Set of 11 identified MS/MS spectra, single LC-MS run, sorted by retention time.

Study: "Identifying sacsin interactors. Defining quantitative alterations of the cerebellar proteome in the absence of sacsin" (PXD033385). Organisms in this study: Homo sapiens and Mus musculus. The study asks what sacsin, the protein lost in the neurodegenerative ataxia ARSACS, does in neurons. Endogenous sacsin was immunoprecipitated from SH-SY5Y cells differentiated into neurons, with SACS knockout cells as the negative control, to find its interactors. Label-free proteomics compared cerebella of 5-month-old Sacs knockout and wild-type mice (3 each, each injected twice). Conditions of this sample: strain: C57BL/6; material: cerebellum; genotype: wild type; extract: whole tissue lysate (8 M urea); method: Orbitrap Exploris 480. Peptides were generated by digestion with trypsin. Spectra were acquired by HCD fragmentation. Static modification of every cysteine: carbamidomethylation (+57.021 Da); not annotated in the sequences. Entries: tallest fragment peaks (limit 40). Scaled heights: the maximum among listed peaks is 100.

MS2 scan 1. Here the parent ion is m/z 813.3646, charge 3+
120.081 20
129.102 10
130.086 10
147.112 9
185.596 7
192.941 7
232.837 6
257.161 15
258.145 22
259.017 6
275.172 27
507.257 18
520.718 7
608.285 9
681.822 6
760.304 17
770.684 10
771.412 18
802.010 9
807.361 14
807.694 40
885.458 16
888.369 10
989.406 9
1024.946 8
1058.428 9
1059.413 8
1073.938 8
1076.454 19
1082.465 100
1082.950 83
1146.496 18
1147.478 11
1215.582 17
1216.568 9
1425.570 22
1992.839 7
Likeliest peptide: EERESEQTSFSDQNPRQDQK [almost certain]
Modifications: none | Monoisotopic mass: 2437.0742 Da | Error: -0.9 ppm | Stretches of unproven order: E1-E6, S11-D12, P15-Q17
Labelled peaks: 120.08 Imm-F; 129.10 y(1)-H2O; 130.09 y(1)-NH3; 147.11 y(1); 257.16 y(2)-H2O; 258.15 y(2)-NH3; 275.17 y(2); 507.26 y(8)^2; 608.29 y(10)^2; 681.82 y(11)^2; 760.30 b(6); 771.41 y(6); 807.36 precursor-H2O^3; 807.69 precursor-NH3^3; 885.46 y(7); 888.37 b(7); 989.41 b(8); 1024.95 b(17)^2; 1058.43 b(9)-H2O; 1059.41 b(9)-NH3; 1073.94 b(18)-NH3^2; 1076.45 b(9); 1082.47 b(18)^2; 1146.50 b(19)^2; 1215.58 y(10); 1425.57 b(12)

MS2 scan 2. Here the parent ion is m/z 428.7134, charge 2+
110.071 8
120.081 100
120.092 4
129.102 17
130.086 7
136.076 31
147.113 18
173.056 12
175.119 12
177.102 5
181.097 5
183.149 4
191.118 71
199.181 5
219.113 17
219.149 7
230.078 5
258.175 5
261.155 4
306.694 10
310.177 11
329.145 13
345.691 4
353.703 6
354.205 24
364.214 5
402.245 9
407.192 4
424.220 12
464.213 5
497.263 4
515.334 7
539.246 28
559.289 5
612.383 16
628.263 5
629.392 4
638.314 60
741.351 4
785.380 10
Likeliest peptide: AFVDNYK [almost certain]
Modifications: none | Monoisotopic mass: 855.4127 Da | Error: -0.5 ppm | Stretches of unproven order: none
Labelled peaks: 120.08 Imm-F; 129.10 y(1)-H2O; 130.09 y(1)-NH3; 136.08 Imm-Y; 147.11 y(1); 191.12 a(2); 219.11 b(2); 230.08 internal DN; 310.18 y(2); 329.15 internal VDN; 407.19 y(3)-NH3; 424.22 y(3); 539.25 y(4); 638.31 y(5); 785.38 y(6)

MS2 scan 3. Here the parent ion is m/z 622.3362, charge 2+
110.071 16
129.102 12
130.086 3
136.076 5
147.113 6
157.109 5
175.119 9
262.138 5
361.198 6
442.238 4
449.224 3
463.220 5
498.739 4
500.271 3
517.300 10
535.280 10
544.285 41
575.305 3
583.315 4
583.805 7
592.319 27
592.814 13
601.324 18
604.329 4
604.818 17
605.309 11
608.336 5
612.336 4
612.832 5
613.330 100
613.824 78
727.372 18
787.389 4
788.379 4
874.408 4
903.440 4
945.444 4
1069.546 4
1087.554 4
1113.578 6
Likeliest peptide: RNEVLDRWR [almost certain]
Modifications: none | Monoisotopic mass: 1242.6582 Da | Error: -0.2 ppm | Stretches of unproven order: N2-D6
Labelled peaks: 157.11 y(1)-H2O; 175.12 y(1); 361.20 y(2); 442.24 b(7)^2; 500.27 y(3)-NH3; 517.30 y(3); 535.28 b(8)^2; 544.29 y(8)^2; 613.33 precursor-H2O^2; 613.82 precursor-NH3^2; 727.37 b(6); 1069.55 b(8); 1087.55 y(8)

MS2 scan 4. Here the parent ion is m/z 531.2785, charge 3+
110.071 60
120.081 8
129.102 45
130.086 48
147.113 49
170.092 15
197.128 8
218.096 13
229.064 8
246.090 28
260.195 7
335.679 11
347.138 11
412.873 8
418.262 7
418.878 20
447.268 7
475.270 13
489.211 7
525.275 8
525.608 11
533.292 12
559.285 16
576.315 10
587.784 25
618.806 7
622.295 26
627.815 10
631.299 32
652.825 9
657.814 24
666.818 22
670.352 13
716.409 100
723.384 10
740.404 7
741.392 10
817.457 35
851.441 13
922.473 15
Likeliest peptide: (-17.03)-QLIHTFQAHDSAIK [almost certain]
Modifications: cyclisation to pyroglutamate on the N-terminus | Monoisotopic mass: 1590.8154 Da | Error: -1.1 ppm | Stretches of unproven order: Q1-I3
Labelled peaks: 110.07 Imm-H; 120.08 Imm-F; 129.10 y(1)-H2O; 130.09 y(1)-NH3; 147.11 y(1); 197.13 a(2); 260.20 y(2); 335.68 y(6)^2; 418.26 y(4); 418.88 y(11)^3; 447.27 a(4); 475.27 b(4); 525.28 precursor-H2O^3; 525.61 precursor-NH3^3; 533.29 y(5); 559.29 y(10)^2; 576.32 b(5); 587.78 b(10)^2; 618.81 y(11)-H2O^2; 622.30 b(11)-H2O^2; 627.82 y(11)^2; 631.30 b(11)^2; 657.81 b(12)-H2O^2; 666.82 b(12)^2; 670.35 y(6); 723.38 b(6); 741.39 y(7); 851.44 b(7); 922.47 b(8)

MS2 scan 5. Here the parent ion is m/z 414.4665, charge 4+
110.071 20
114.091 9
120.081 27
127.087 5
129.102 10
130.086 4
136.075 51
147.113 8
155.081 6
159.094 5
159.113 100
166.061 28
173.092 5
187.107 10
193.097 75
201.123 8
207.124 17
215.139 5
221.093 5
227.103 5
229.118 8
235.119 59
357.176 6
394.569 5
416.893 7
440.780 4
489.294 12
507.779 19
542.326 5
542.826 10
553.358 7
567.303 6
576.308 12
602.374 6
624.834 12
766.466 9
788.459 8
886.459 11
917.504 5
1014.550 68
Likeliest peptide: SVGYPHPEWIWRK [almost certain]
Modifications: none | Monoisotopic mass: 1653.8416 Da | Error: -2.8 ppm | Species: Mus musculus | Stretches of unproven order: S1-V2, G3-Y4, W11-R12
Labelled peaks: 110.07 Imm-H; 129.10 y(1)-H2O; 130.09 y(1)-NH3; 136.08 Imm-Y; 147.11 y(1); 159.09 Imm-W; 159.11 a(2); 187.11 b(2); 193.10 internal GY-CO; 207.12 internal PH-CO; 221.09 internal GY; 227.10 internal PE; 235.12 internal PH; 416.89 y(9)^3; 489.29 y(3); 507.78 y(7)^2; 567.30 y(8)-H2O^2; 576.31 y(8)^2; 602.37 y(4); 624.83 y(9)^2; 788.46 y(5); 917.50 y(6); 1014.55 y(7)

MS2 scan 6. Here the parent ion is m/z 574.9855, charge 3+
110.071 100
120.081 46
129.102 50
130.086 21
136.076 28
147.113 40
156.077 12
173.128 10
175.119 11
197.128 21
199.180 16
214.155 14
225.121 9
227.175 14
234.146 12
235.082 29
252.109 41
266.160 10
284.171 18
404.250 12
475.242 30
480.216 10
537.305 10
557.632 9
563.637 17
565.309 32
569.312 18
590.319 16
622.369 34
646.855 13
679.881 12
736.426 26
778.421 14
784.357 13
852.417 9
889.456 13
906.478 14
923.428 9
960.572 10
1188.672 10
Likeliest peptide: NHLDYRPVALLFHK [almost certain]
Modifications: none | Monoisotopic mass: 1721.9366 Da | Error: -1.1 ppm | Stretches of unproven order: N1-H2, Y5-L10
Labelled peaks: 110.07 Imm-H; 120.08 Imm-F; 129.10 y(1)-H2O; 130.09 y(1)-NH3; 136.08 Imm-Y; 147.11 y(1); 197.13 internal PV; 199.18 internal LL-CO; 227.18 internal LL; 235.08 b(2)-NH3; 252.11 b(2); 266.16 y(2)-H2O; 284.17 y(2); 480.22 b(4); 569.31 precursor-NH3^3; 590.32 b(10)^2; 622.37 y(10)^2; 646.86 b(11)^2; 679.88 y(11)^2; 736.43 y(12)^2

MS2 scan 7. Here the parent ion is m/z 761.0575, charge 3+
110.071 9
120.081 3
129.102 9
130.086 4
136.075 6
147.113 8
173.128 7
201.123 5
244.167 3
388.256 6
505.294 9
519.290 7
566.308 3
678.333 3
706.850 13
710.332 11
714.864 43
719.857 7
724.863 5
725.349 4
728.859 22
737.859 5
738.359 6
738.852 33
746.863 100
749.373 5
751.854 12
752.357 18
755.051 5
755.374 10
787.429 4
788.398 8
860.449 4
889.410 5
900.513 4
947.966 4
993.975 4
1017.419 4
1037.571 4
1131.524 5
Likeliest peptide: SLSTLRELHLNDNPMGDAGLK [highly likely]
Modifications: none | Monoisotopic mass: 2280.1532 Da | Error: -1.1 ppm | Species: Mus musculus | Stretches of unproven order: S1-L2, S3-E7, L10-N13, P14-D17, A18-L20
Labelled peaks: 110.07 Imm-H; 129.10 y(1)-H2O; 130.09 y(1)-NH3; 147.11 y(1); 173.13 a(2); 201.12 b(2); 388.26 y(4); 519.29 b(9)^2; 755.05 precursor-H2O^3; 755.37 precursor-NH3^3; 787.43 b(7); 788.40 y(8); 900.51 b(8); 1037.57 b(9)

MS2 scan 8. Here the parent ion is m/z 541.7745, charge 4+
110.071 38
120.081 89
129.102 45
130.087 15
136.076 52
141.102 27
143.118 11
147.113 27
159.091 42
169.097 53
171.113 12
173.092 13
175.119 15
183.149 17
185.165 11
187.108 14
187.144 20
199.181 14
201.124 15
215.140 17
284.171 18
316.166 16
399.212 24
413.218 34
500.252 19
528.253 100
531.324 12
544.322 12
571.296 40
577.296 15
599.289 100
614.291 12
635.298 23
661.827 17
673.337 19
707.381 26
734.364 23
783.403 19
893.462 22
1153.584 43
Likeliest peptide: RANGEAPPAFPYWYFLHK [almost certain]
Modifications: none | Monoisotopic mass: 2163.0690 Da | Error: -0.1 ppm | Stretches of unproven order: R1-G4, P7-F10, P11-Y12, F15-L16
Labelled peaks: 110.07 Imm-H; 120.08 Imm-F; 129.10 y(1)-H2O; 130.09 y(1)-NH3; 136.08 Imm-Y; 141.10 internal AP-CO; 147.11 y(1); 159.09 Imm-W; 169.10 internal AP; 284.17 y(2); 316.17 internal PAF; 399.21 b(4); 413.22 internal PPAF; 528.25 b(5); 544.32 y(4); 571.30 a(6); 577.30 y(8)^2; 599.29 b(6); 673.34 b(17)^3; 707.38 y(5); 783.40 y(12)^2; 893.46 y(6); 1153.58 y(8)

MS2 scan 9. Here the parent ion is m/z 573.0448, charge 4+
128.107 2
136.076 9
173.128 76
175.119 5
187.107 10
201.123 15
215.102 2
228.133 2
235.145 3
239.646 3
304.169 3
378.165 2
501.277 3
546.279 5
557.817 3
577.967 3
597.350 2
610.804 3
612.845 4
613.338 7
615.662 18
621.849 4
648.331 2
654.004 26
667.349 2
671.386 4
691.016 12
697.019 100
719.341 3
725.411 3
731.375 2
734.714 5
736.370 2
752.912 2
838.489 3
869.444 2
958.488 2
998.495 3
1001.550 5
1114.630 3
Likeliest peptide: SLEDLNRQLEQQVEEFRR [almost certain]
Modifications: none | Monoisotopic mass: 2288.1509 Da | Error: -0.4 ppm | Species: Mus musculus | Stretches of unproven order: N6-R7, Q11-V13, F16-R17
Labelled peaks: 173.13 a(2); 175.12 y(1); 201.12 b(2); 228.13 internal LN; 239.65 y(3)^2; 304.17 y(4)^2; 546.28 y(8)^2; 577.97 y(13)^3; 610.80 y(9)^2; 615.66 y(14)^3; 654.00 y(15)^3; 667.35 y(10)^2; 697.02 y(16)^3; 719.34 y(5)-NH3; 731.38 y(11)^2; 734.71 y(17)^3; 736.37 y(5)

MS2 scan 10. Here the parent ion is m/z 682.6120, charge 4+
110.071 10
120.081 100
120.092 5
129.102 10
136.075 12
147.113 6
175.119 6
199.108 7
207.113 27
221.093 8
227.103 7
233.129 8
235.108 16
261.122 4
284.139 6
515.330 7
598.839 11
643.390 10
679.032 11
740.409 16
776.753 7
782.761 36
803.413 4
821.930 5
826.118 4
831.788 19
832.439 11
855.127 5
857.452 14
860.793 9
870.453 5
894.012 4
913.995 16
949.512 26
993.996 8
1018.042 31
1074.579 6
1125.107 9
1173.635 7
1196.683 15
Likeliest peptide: FSFPTIHAIWSRPESTQVQNILR [almost certain]
Modifications: none | Monoisotopic mass: 2726.4293 Da | Error: -3.8 ppm | Stretches of unproven order: W10-V18, N20-L22
Labelled peaks: 110.07 Imm-H; 120.08 Imm-F; 175.12 y(1); 199.11 internal PT; 207.11 a(2); 227.10 internal PE; 235.11 b(2); 515.33 y(4); 643.39 y(5); 679.03 y(17)^3; 782.76 y(20)^3; 831.79 y(21)^3; 857.45 y(14)^2; 860.79 y(22)^3; 914.00 y(15)^2; 949.51 y(16)^2; 1018.04 y(17)^2; 1074.58 y(18)^2; 1125.11 y(19)^2; 1173.64 y(20)^2

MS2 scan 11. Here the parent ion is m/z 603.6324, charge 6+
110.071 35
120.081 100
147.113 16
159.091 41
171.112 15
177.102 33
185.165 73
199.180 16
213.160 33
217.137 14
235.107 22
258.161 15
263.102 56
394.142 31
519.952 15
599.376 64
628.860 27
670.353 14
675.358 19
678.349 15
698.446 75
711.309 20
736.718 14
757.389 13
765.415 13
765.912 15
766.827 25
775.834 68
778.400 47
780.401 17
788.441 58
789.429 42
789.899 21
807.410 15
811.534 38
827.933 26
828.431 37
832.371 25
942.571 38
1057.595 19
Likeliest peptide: EQHQFHRDVEDEILWVTERLPMASSLEHGK [highly likely]
Modifications: none | Monoisotopic mass: 3615.7529 Da | Error: -0.6 ppm | Species: Mus musculus | Stretches of unproven order: E1-D11, L14-W15, T17-M22, S25-G29
Labelled peaks: 110.07 Imm-H; 120.08 Imm-F; 147.11 y(1); 159.09 Imm-W; 670.35 y(6); 711.31 b(11)^2; 757.39 y(7); 766.83 b(12)-H2O^2; 775.83 b(12)^2; 778.40 y(14)^2; 827.93 y(15)^2; 828.43 y(8); 832.37 b(13)^2